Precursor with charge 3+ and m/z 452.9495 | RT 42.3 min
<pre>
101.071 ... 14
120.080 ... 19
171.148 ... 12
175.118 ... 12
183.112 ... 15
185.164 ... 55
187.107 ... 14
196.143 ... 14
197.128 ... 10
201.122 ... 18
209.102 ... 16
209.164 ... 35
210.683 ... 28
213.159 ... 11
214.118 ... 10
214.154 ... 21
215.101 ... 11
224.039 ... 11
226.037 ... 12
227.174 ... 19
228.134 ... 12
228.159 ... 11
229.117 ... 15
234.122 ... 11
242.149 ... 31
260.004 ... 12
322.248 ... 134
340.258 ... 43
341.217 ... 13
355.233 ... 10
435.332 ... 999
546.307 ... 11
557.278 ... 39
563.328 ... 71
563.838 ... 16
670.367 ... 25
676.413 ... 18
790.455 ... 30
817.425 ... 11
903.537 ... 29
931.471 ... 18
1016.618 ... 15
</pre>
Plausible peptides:
1. VLQLLNLPYRK (fairly high)
Chemical formula: C64H109N17O15 | Calculated mass: 1355.8289 Da | Matched intensity: 14% | Bonds covered: 6 of 10 | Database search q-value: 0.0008 | Measured neutral mass: 1355.827 Da
Assignments:
101.071	Q immonium
185.164	a2+
213.159	b2+
341.217	b3+
546.307	y4-NH3+
563.328	y4+
676.413	y5+
790.455	y6+
903.537	y7+
1016.618	y8+

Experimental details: The peptides come from proteins digested with trypsin. Which instrument? Q Exactive HF.